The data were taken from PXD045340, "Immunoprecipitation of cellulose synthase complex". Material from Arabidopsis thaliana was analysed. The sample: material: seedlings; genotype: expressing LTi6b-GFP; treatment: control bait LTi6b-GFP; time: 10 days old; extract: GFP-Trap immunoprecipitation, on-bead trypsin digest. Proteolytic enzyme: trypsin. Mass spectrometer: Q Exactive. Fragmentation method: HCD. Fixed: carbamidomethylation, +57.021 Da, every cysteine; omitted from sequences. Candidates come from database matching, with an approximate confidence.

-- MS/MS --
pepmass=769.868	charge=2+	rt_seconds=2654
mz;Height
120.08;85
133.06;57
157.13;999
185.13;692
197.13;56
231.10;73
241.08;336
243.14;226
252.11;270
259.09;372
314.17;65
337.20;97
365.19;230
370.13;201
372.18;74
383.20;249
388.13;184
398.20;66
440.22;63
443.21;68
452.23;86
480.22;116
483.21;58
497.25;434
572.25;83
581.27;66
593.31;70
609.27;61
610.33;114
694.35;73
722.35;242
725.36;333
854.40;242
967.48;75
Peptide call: ALEEEIEDIGGHLN
Conf.: 99%
Mods: none
Formula: C65H103N17O26
Theoretical neutral mass: 1537.7260 Da
Matched intensity: 85%
Bond coverage: 11 of 13
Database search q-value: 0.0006
Cleavage: one end was not made by the enzyme
Order taken from the database: A1-L2, H12-L13
Explained peaks: 157.13 = a2; 185.13 = b2; 497.25 = y5; 259.09 = EE internal; 241.08 = EE-18 internal; 725.36 = y7; 252.11 = GGH internal; 383.20 = y3; 854.40 = y8; 365.19 = y3-18; 243.14 = LE internal; 370.13 = EEE-18 internal; 388.13 = EEE internal; 480.22 = y5-17; 610.33 = y6; 572.25 = b5; 967.48 = y9; 231.10 = EE-28 internal; 593.31 = y6-17; 443.21 = b4; 314.17 = b3; 440.22 = y4; 133.06 = y1